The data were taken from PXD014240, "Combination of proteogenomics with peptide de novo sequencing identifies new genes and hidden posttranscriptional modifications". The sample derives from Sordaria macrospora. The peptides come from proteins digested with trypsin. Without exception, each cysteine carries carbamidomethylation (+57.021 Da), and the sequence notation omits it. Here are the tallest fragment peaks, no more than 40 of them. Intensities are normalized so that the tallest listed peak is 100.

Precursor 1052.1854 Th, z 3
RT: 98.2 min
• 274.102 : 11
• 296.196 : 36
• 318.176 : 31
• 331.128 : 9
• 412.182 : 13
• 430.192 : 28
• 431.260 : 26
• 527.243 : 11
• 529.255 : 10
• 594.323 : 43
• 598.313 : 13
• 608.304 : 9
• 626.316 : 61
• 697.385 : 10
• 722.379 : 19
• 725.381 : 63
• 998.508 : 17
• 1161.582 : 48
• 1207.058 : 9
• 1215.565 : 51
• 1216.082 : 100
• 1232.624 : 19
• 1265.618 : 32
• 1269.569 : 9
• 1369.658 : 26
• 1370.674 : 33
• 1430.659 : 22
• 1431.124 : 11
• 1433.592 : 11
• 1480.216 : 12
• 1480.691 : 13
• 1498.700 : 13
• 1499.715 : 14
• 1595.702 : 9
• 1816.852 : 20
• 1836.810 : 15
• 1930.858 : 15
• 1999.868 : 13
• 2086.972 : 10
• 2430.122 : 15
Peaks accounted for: 725.38: b8, 626.32: b7, 1215.57: y20 2+, 1161.58: y9, 594.32: y5, 296.20: b3, 318.18: y3, 431.26: y4, 1232.62: y10, 722.38: y6, 1930.86: y15, 2430.12: y20, 598.31: a7, 274.10: SGE internal, 2086.97: y17, 697.39: a8, 608.30: b7-H2O, 1207.06: y20-NH3 2+
ID: PVVGSGEVPVFGVDMWEHAYYLQYLNGK (good)
Modifications: none; Matched intensity: 53%; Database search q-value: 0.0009; Protein: Superoxide dismutase (SMACR_03915, A0A8S9A464); Location: 185-212; Taxon: Sordaria macrospora; Precursor neutral mass: 3153.534 Da